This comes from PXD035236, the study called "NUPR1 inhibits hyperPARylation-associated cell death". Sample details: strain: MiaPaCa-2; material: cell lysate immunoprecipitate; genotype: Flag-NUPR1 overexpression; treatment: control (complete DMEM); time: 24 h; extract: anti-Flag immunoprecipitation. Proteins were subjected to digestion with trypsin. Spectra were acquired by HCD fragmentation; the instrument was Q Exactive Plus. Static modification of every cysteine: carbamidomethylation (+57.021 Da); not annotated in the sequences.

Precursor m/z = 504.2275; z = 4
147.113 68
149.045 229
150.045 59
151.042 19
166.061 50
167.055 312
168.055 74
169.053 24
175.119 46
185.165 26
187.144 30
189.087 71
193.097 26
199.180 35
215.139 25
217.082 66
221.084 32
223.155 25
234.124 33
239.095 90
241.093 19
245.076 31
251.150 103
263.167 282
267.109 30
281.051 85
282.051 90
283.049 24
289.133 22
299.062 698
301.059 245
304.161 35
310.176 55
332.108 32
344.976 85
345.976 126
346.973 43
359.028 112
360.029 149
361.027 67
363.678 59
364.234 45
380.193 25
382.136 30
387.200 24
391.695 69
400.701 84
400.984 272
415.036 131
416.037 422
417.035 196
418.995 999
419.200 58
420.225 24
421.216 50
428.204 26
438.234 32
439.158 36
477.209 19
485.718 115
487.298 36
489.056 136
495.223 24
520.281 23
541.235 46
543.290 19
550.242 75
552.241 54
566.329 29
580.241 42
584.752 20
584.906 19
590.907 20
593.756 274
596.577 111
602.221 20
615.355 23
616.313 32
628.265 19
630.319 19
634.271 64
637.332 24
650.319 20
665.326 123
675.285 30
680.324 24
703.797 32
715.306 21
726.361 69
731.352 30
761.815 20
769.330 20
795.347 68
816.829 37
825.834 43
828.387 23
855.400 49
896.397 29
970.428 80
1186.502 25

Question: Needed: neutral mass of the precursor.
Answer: Using (m/z − 1.00728) × 4, the mass is 2012.881 Da.

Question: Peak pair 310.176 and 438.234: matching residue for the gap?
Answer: Delta = 128.058; match: glutamine (Q) (residue mass 128.059).

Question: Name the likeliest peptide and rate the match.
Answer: IIHEDGYSEDECKQYK, firm

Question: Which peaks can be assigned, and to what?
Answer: y1+ = 147.113, y2+ = 310.176, y3+ = 438.234, y4+ = 566.329, y5+ = 726.361, y6+ = 855.400, y6++ = 428.204, y7+ = 970.428, y7++ = 485.718, y8++ = 550.242, y9+ = 1186.502, y9++ = 593.756, y10++ = 675.285, y11++ = 703.797, y13++ = 825.834, y14+++ = 596.577, y15+++ = 634.271, b3+ = 364.234, b6+ = 665.326, b7+ = 828.387, y3-H2O+ = 420.225, y6-H2O++ = 419.200, y7-NH3++ = 477.209, y8-H2O++ = 541.235, y9-H2O++ = 584.752, y13-H2O++ = 816.829, a2+ = 199.180, a6+ = 637.332, int(SED) = 332.108, int(IHE) = 380.193, int(HED) = 382.136, int(HEDG) = 439.158

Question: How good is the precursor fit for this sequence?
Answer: Calculation gives m/z 504.2269, hence an error of +1.2 ppm.

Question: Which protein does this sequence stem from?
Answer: Guanine nucleotide-binding protein G(i) subunit alpha-3 (GNAI3, P08754), residues 55 to 70.

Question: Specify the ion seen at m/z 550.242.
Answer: The peak at m/z 550.242 belongs to y8++, i.e. the last 8 residues (EDECKQYK), charge 2+.